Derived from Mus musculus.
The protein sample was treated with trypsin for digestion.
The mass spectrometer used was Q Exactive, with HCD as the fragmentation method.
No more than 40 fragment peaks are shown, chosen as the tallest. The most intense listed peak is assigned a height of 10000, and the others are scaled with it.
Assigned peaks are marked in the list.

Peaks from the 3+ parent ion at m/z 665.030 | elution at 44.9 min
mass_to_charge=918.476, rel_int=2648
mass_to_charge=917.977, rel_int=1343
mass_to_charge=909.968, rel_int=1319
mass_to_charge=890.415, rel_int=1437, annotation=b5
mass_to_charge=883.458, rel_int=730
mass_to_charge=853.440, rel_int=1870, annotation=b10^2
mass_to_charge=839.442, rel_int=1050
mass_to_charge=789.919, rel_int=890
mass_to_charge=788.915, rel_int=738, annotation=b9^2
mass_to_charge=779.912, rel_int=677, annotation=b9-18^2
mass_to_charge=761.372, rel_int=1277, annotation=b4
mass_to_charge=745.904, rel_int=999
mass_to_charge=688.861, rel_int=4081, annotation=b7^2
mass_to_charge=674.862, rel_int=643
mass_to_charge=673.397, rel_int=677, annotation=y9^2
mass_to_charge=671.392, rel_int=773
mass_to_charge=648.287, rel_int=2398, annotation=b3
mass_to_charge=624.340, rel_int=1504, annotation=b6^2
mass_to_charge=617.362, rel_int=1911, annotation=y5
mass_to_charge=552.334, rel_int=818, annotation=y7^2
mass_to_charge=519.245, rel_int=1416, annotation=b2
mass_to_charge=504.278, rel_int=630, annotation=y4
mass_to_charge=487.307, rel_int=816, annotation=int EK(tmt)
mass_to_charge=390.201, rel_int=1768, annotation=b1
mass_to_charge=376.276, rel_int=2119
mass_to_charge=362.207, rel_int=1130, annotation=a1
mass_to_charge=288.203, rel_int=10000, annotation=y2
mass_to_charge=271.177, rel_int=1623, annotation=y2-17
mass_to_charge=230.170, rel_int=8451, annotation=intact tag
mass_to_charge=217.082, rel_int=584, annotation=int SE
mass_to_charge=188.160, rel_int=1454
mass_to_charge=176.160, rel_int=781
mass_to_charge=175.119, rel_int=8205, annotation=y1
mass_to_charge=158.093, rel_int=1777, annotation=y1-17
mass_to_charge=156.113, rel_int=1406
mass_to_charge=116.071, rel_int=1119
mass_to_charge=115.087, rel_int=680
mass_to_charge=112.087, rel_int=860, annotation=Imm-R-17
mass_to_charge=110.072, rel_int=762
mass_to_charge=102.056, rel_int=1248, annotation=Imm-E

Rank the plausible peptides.
1. (tmt)-C(cam)EELEK(tmt)EISELR 0.99

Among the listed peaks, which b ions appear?
b1, b2, b3, b4, b5, b6, b7, b9 and b10.